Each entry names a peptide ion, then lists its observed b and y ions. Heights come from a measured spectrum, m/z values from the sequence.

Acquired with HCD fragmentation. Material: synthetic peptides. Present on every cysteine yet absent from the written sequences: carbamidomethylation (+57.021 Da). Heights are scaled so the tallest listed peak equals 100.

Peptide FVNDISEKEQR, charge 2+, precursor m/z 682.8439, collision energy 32
175.119 | 27 y1;
247.144 | 29 b2;
303.178 | 20 y2;
361.187 | 12 b3;
432.220 | 13 y3;
445.241 | 7 y7^2;
476.214 | 25 b4;
502.754 | 8 y8^2;
559.775 | 34 y9^2;
560.315 | 17 y4;
609.310 | 20 y10^2;
689.358 | 16 y5;
776.390 | 100 y6;
889.474 | 37 y7;
1004.501 | 43 y8;
1118.544 | 92 y9

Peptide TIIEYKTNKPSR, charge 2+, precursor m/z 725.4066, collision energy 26
215.139 | 38 b2;
328.223 | 12 b3;
359.204 | 25 y3;
457.266 | 12 b4;
497.277 | 25 y8^2;
561.799 | 25 y9^2;
618.341 | 100 y10^2;
702.389 | 38 y6;
830.484 | 25 y7;
993.548 | 25 y8;
1122.590 | 25 y9;
1235.674 | 25 y10

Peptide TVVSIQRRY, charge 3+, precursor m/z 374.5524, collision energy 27
182.081 | 2 y1;
201.123 | 7 b2;
368.217 | 2 y5^2;
411.733 | 14 y6^2;
461.267 | 100 y7^2;
510.801 | 16 y8^2

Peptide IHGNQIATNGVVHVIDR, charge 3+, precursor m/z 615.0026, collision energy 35
175.119 | 75 y1;
251.150 | 95 b2;
275.640 | 7 b5^2;
290.146 | 9 y2;
308.172 | 14 b3;
320.182 | 55 y5^2;
369.716 | 20 y6^2;
403.230 | 45 y3;
419.251 | 3 y7^2;
422.215 | 9 b4;
447.761 | 6 y8^2;
502.298 | 63 y4;
503.757 | 11 b10^2;
504.783 | 9 y9^2;
550.273 | 45 b5;
555.307 | 9 y10^2;
590.825 | 7 y11^2;
639.357 | 100 y5;
647.367 | 4 y12^2;
663.357 | 22 b6;
734.394 | 18 b7;
738.426 | 78 y6;
796.929 | 5 y15^2;
835.442 | 5 b8;
837.494 | 12 y7;
865.458 | 3 y16^2;
894.516 | 31 y8;
949.485 | 4 b9;
1006.506 | 20 b10;
1008.559 | 27 y9;
1105.575 | 7 b11;
1109.606 | 32 y10;
1180.643 | 39 y11;
1204.643 | 4 b12;
1293.727 | 7 y12

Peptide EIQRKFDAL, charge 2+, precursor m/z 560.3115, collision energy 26
132.102 | 10 y1;
203.139 | 17 y2;
243.134 | 12 b2;
318.166 | 8 y3;
371.193 | 3 b3;
401.732 | 10 b6^2;
439.248 | 18 y7^2;
459.246 | 100 b7^2;
465.234 | 4 y4;
494.764 | 50 b8^2;
495.790 | 30 y8^2;
527.294 | 9 b4;
593.329 | 7 y5;
655.389 | 23 b5;
749.430 | 14 y6;
802.457 | 19 b6;
877.489 | 41 y7;
917.484 | 20 b7;
988.521 | 6 b8

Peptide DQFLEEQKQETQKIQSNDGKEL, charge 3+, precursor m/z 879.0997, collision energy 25
244.093 | 50 b2;
391.161 | 25 b3;
446.261 | 12 y4;
762.363 | 12 y7;
873.439 | 100 b14^2;
890.421 | 12 y8;
937.468 | 12 b15^2;
1002.006 | 12 y17^2;
1066.527 | 38 y18^2;
1095.519 | 25 b18^2;
1123.069 | 38 y19^2;
1124.030 | 12 b19^2;
1188.077 | 25 b20^2;
1196.603 | 25 y20^2

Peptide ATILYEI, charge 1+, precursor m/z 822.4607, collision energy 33
132.102 | 4 y1;
173.092 | 25 b2;
261.145 | 18 y2;
286.176 | 100 b3;
399.260 | 68 b4;
424.208 | 18 y3;
562.324 | 11 b5

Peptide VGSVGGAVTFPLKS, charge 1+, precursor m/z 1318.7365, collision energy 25
234.145 | 8 y2;
444.282 | 61 y4;
528.278 | 33 b7;
591.350 | 66 y5;
627.346 | 23 b8;
692.398 | 100 y6;
728.394 | 25 b9;
791.466 | 27 y7;
875.462 | 98 b10;
919.525 | 12 y9;
972.515 | 8 b11;
976.546 | 34 y10;
1075.615 | 11 y11;
1085.599 | 20 b12;
1162.647 | 16 y12;
1213.694 | 44 b13;
1219.668 | 6 y13

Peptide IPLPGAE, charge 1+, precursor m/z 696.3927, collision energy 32
148.060 | 2 y1;
211.144 | 14 b2;
219.098 | 4 y2;
276.119 | 3 y3;
324.228 | 5 b3;
373.172 | 100 y4;
421.281 | 2 b4;
478.302 | 2 b5;
486.256 | 7 y5;
549.340 | 3 b6;
583.309 | 8 y6

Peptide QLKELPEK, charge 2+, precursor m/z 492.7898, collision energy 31
147.113 | 100 y1;
242.150 | 9 b2;
276.155 | 17 y2;
372.219 | 15 y6^2;
373.208 | 74 y3;
419.737 | 4 b7^2;
428.761 | 6 y7^2;
486.292 | 38 y4;
499.287 | 7 b4;
612.372 | 9 b5;
615.335 | 30 y5;
743.430 | 43 y6;
838.467 | 9 b7;
856.514 | 7 y7

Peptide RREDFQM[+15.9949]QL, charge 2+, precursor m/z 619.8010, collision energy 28
313.210 | 14 b2;
407.196 | 29 y3;
490.224 | 14 b7^2;
554.254 | 43 b8^2;
557.279 | 100 b4;
682.323 | 29 y5

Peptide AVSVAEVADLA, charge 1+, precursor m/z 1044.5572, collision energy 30
171.113 | 17 b2;
258.145 | 39 b3;
357.213 | 23 b4;
428.250 | 29 b5;
557.293 | 100 b6;
617.314 | 8 y6;
656.361 | 51 b7;
727.398 | 18 b8;
842.425 | 41 b9

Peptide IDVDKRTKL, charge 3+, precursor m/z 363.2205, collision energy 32
132.102 | 8 y1;
229.118 | 10 b2;
260.197 | 5 y2;
323.224 | 31 y5^2;
361.245 | 3 y3;
380.737 | 22 y6^2;
430.272 | 29 y7^2;
478.780 | 7 b8^2;
487.785 | 53 y8^2;
517.346 | 19 y4;
645.441 | 61 y5;
760.468 | 100 y6

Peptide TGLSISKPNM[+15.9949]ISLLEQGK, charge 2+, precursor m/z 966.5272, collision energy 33
147.113 | 27 y1;
159.076 | 29 b2;
204.134 | 88 y2;
272.160 | 65 b3;
332.193 | 75 y3;
359.193 | 100 b4;
461.235 | 75 y4;
559.309 | 14 b6;
574.320 | 59 y5;
579.813 | 4 b11^2;
623.329 | 33 y11^2;
679.871 | 4 b13^2;
687.404 | 61 y6;
730.893 | 8 y13^2;
774.436 | 55 y7;
784.456 | 4 b8;
787.435 | 6 y14^2;
830.951 | 10 y15^2;
887.493 | 27 y16^2;
893.474 | 4 b17^2;
898.499 | 4 b9;
1034.555 | 6 y9;
1045.535 | 6 b10;
1148.598 | 4 y10;
1158.619 | 10 b11;
1245.651 | 92 y11;
1358.735 | 10 b13;
1373.746 | 14 y12;
1460.778 | 22 y13;
1471.819 | 6 b14;
1600.861 | 6 b15